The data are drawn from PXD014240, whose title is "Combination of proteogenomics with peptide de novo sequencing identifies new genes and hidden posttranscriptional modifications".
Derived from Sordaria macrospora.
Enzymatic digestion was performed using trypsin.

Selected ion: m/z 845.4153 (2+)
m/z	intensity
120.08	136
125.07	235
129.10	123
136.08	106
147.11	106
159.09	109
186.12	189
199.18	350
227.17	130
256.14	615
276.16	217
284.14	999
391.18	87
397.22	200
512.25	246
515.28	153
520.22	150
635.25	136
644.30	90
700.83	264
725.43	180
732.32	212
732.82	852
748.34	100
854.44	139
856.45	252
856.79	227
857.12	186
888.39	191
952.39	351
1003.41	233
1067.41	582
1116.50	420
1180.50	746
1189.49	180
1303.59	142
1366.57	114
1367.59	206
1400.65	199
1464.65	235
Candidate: LLPWLDGM[Oxidation]LDEDEK
Estimated confidence: probable, 90%
PTMs: oxidation on M8 | From protein: Fructose-bisphosphate aldolase (SMACR_08213, A0A8S8ZDL3) | Organism: Sordaria macrospora | Measured neutral mass: 1688.816 Da | Order not shown by the fragments: P3-W4, G7-M8
Peak identities:
mz,ion
147.11,y1
276.16,y2
391.18,y3
520.22,y4
635.25,y5
748.34,y6
952.39,y8
1067.41,y9
1180.50,y10
732.32,y12^2
227.17,b2
129.10,y1-18
1003.41,y9-64
1116.50,y10-64
199.18,a2
397.22,internal LPW
512.25,internal PWLD
159.09,imm. W